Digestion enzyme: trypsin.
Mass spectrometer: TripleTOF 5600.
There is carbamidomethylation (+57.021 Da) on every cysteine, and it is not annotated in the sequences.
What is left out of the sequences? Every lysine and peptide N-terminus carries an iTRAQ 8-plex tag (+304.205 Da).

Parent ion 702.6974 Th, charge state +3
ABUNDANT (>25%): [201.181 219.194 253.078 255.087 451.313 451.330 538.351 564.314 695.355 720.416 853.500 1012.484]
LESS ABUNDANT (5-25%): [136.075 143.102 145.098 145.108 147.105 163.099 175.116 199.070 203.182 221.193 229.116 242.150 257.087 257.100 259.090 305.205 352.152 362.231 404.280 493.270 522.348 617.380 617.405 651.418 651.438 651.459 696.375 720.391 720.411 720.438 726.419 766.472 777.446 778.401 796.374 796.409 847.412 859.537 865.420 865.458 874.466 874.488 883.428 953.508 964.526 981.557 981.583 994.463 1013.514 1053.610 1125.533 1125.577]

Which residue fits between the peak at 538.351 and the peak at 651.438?
The spacing comes out at 113.087. That corresponds to leucine or isoleucine (L/I), residue mass 113.084.

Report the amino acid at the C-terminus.
Lysine, written K.

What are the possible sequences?
GMAMTSEIQSDLSK, very strong, 99%

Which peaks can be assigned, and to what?
1012.484,b(7)
538.351,y(2)
564.314,b(3)
451.313,y(1)
853.500,y(5)
695.355,b(4)
493.270,b(2)
796.409,b(5)
1125.577,b(8)
865.420,b(6)-H2O
766.472,y(4)
651.438,y(3)
362.231,b(1)
883.428,b(6)
964.526,y(6)-NH3
242.150,int(IQ)
994.463,b(7)-H2O
981.557,y(6)
778.401,b(5)-H2O

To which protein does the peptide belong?
J domain-containing protein (Ahy_A05g024565, A0A445D6P8), residues 176 to 189 (other genes whose proteins hold it: 1).

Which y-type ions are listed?
y1, y2, y3, y4, y5 and y6.

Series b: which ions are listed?
b1, b2, b3, b4, b5, b6, b7 and b8.